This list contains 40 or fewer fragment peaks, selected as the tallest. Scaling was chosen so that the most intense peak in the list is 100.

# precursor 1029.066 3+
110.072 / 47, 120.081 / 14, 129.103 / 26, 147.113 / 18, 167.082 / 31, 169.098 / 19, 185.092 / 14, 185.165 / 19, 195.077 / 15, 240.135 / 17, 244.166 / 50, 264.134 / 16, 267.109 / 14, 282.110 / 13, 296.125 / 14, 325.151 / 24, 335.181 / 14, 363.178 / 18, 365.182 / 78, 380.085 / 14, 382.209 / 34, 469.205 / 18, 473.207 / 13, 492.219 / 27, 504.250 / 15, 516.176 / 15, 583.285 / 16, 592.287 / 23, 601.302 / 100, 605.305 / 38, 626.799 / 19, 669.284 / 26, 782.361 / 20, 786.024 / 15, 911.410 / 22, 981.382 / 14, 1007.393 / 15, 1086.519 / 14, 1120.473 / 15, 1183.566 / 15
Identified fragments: 110.072: H immonium, 129.103: y1-H2O, 147.113: y1, 244.166: y2, 516.176: b5, 1007.393: b10, 1086.519: y10-H3PO4, 1120.473: b11
Interpretation: [Gln->pyro-Glu]-QGTMDPGAHELPGS[Phospho]DTEDHYSDAISS[Phospho]PK
How sure: very low
Also possible: [Gln->pyro-Glu]-QGTMDPGAHELPGSDT[Phospho]EDHYSDAISS[Phospho]PK [very low]; [Gln->pyro-Glu]-QGTMDPGAHELPGSDTEDHYS[Phospho]DAISS[Phospho]PK [very low]

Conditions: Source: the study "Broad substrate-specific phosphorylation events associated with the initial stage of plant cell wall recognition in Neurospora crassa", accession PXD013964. Taxonomy: Neurospora crassa. Sample details: strain: FGSC 2489; genotype: wild type; medium: Vogel's salts, pre-grown on 2% sucrose; treatment: D-glucose; dose: 2 mM; time: 2 minute; extract: IMAC phosphopeptide enrichment. Digestion protease: trypsin. The spectra were recorded on Q Exactive.